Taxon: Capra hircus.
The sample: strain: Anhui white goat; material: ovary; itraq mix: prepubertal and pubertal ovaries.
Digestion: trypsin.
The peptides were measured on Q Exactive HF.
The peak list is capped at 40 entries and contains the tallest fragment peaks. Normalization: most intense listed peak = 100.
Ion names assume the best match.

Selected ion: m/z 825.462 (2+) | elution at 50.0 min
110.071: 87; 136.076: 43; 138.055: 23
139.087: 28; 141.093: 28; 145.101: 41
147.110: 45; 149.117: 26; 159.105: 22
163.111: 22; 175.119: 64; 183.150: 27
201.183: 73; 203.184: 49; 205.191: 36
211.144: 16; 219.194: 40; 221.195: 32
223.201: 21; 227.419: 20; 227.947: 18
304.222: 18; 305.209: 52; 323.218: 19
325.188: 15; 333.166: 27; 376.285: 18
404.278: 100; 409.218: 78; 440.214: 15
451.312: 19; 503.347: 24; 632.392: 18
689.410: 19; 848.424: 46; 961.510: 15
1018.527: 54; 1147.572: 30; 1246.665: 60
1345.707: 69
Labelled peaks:
y1 +R	175.119
y3 +FS	409.218
y7	848.424
y8 +L	961.510
y9 +G	1018.527
y10 +E	1147.572
b1 +[iTRAQ8plex]-V	404.278
b2 +V	503.347
b3 +E	632.392
b4 +G	689.410
a1	376.285
PIN internal	325.188
PIND internal	440.214
Assignment: [iTRAQ8plex]-VVEGLPINDFSR, 99%
PTMs: an iTRAQ 8-plex tag on the N-terminus | Explained intensity: 34% | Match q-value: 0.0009 | Observed mass: 1648.909 Da | Residues whose order the peaks leave open: P6-D9, F10-S11